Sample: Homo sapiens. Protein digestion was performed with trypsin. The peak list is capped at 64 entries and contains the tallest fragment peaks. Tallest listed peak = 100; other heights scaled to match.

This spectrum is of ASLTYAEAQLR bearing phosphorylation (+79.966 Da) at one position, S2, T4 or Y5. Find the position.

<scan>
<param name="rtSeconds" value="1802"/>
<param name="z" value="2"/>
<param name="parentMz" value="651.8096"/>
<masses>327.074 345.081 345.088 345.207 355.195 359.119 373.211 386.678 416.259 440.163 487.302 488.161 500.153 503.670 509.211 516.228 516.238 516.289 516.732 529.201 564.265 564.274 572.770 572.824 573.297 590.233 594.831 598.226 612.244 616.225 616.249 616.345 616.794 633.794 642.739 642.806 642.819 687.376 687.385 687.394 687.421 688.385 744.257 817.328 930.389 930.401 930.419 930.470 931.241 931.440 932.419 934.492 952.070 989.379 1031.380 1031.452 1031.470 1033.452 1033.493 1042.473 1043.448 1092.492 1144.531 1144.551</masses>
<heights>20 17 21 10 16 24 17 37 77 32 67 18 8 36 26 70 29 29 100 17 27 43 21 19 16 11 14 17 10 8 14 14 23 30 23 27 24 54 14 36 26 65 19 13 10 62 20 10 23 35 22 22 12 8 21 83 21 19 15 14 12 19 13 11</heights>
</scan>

b4 at 373.211 and y7 at 930.401 can be explained by Y5 but not by T4. With the modification on Y5 there is a fit to y8++ at 516.228, y7 at 930.401 and y8 at 1031.452; with it on S2 there is not. The site turns out to be Y5: ASLTY(ph)AEAQLR.

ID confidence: 0.99
Annotation: b4-H2O 355.195, b4 373.211, y3 416.259, y4 487.302, y8++ 516.228, internal LTY(ph)A 529.201, y9-NH3++ 564.265, y9++ 572.770, b5-H2O 598.226, b5 616.249, y5 616.345, precursor-H2O++ 642.806, y6 687.376, y7 930.401, y8 1031.452, y9 1144.531